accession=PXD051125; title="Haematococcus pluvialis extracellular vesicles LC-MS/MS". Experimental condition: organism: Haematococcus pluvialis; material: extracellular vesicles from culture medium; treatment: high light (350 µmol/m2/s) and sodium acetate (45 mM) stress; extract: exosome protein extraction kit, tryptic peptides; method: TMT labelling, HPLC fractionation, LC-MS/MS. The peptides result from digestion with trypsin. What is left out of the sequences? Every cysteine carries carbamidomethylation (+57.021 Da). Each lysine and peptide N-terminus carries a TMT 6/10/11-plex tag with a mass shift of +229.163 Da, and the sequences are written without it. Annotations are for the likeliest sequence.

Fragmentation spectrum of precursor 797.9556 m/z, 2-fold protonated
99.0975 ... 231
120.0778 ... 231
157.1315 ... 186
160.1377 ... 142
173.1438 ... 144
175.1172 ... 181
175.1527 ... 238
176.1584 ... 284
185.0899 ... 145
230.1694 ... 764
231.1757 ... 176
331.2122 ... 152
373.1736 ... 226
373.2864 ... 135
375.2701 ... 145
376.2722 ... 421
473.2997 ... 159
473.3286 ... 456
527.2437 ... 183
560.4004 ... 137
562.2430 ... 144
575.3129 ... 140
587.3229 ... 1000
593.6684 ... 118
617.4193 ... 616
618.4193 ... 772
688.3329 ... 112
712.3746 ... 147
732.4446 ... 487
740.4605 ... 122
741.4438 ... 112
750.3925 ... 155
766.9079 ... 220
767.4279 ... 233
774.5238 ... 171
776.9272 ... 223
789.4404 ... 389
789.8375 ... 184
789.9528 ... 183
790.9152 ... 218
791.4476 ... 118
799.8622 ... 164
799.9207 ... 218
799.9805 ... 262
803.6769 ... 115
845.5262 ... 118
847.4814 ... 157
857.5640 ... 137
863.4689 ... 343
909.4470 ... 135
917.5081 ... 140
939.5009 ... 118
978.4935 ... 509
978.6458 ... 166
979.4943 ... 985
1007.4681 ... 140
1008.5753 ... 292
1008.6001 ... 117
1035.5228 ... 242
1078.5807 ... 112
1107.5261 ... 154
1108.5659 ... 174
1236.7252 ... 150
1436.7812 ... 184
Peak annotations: 376.27 is y1 +K | 560.40 is y3 +AI | 617.42 is y4 +G | 732.44 is y5 +D | 845.53 is y6 +L | 1008.60 is y7 +Y | 1236.73 is y9 +LD | 587.32 is b3 +ELD | 750.39 is b4 +Y | 863.47 is b5 +L | 978.49 is b6 +D | 1035.52 is b7 +G | 331.21 is a1 | 789.44 is parent-NH3++ | 230.17 is intact tag
Top candidate: ELDYLDGAIK (99%)
Mods: only the fixed ones
Explained intensity: 36%
Cleavages seen: 7 of 9
Residues whose order the peaks leave open: L2-D3, A8-I9